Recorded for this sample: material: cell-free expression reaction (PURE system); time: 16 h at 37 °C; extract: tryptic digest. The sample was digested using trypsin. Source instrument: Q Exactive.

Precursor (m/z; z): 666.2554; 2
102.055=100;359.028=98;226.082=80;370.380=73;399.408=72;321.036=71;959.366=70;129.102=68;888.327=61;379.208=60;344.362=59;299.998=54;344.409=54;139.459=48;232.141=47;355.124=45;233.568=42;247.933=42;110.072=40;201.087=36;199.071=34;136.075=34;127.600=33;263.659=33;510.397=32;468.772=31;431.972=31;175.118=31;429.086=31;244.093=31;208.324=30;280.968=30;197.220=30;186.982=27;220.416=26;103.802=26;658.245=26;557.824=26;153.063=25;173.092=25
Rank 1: ENEATC[+305.0682]FGR
Reliability: 0.85
PTMs: glutathionylation on C6
Formula: C51H78N16O22S2
Theoretical neutral mass: 1330.4918 Da
Mass error: +3.3 ppm
Share of listed intensity explained: 29%
Bonds covered: 6 of 8
From protein: Bifunctional polymyxin resistance protein ArnA (arnA, Q8XDZ3)
Residues: 192-200
Precursor neutral mass: 1330.496 Da
Residues the ladder does not order: E1-N2, T5-C6
Annotated peaks:
102.055	a1
175.118	y1
226.082	b2-H2O
232.141	y2
244.093	b2
355.124	b3-H2O
379.208	y3
888.327	y5
959.366	y6